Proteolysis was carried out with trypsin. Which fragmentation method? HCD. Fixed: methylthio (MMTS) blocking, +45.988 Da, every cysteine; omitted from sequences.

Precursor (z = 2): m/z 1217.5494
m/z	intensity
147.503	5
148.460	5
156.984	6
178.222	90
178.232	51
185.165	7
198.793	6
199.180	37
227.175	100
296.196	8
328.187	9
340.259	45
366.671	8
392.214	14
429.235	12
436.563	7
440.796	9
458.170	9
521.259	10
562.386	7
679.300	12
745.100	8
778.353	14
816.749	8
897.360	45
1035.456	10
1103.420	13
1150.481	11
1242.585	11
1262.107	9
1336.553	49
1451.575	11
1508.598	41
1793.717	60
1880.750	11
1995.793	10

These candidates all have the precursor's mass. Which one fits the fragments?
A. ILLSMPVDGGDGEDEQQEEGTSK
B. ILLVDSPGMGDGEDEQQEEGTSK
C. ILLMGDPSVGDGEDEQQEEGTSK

Selected: B, ILLVDSPGMGDGEDEQQEEGTSK. The b and y ion matches total 10 for A, 14 for B and 10 for C.

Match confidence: 0.99
Fragment assignments: {"199.18": "a2+", "227.18": "b2+", "328.19": "internal-LVD", "340.26": "b3+", "392.21": "y4+", "458.17": "internal-PGMGD", "521.26": "y5+", "778.35": "y7+", "897.36": "y17++", "1035.46": "y9+", "1150.48": "y10+", "1336.55": "y12+", "1451.58": "y13+", "1508.60": "y14+", "1793.72": "y17+", "1880.75": "y18+", "1995.79": "y19+"}